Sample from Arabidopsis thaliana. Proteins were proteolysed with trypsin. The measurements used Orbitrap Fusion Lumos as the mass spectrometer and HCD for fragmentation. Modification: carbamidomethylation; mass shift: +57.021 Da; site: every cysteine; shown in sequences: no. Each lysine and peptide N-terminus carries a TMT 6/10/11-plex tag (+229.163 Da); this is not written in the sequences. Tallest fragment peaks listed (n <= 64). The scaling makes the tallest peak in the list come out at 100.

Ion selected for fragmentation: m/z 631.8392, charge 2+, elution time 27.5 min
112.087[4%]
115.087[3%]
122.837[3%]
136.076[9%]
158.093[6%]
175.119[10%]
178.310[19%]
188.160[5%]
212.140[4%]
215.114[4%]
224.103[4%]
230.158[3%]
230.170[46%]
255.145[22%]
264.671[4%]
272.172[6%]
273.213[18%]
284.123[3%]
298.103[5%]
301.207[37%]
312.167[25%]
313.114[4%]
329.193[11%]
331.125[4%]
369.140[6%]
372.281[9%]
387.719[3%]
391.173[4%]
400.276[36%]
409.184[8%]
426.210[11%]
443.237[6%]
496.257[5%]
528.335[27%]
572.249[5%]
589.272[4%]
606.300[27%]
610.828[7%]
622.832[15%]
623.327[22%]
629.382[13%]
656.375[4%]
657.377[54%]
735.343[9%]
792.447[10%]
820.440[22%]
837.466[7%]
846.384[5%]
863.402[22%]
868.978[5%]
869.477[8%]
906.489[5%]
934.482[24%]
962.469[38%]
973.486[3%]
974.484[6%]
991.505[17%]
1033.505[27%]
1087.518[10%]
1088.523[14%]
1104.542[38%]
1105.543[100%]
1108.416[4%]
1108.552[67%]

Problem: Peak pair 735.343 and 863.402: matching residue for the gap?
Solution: The two peaks differ by 128.059; this matches glutamine (Q), residue mass 128.059.

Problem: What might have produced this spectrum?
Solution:
1. AVQEYNGPR (99%)

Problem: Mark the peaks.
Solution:
| m/z | ion |
|---|---|
| 175.119 | y1 |
| 272.172 | y2 |
| 329.193 | y3 |
| 443.237 | y4 |
| 606.300 | y5 |
| 735.343 | y6 |
| 863.402 | y7 |
| 962.469 | y8 |
| 301.207 | b1 |
| 400.276 | b2 |
| 528.335 | b3 |
| 657.377 | b4 |
| 820.440 | b5 |
| 934.482 | b6 |
| 991.505 | b7 |
| 158.093 | y1-NH3 |
| 255.145 | y2-NH3 |
| 312.167 | y3-NH3 |
| 426.210 | y4-NH3 |
| 589.272 | y5-NH3 |
| 973.486 | b7-H2O |
| 974.484 | b7-NH3 |
| 273.213 | a1 |
| 372.281 | a2 |
| 629.382 | a4 |
| 792.447 | a5 |
| 906.489 | a6 |
| 622.832 | precursor-H2O++ |
| 623.327 | precursor-NH3++ |
| 112.087 | imm. R-NH3 |
| 136.076 | imm. Y |
| 230.170 | intact tag |

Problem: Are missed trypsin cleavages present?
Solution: None present.

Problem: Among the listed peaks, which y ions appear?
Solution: y1, y2, y3, y4, y5, y6, y7 and y8.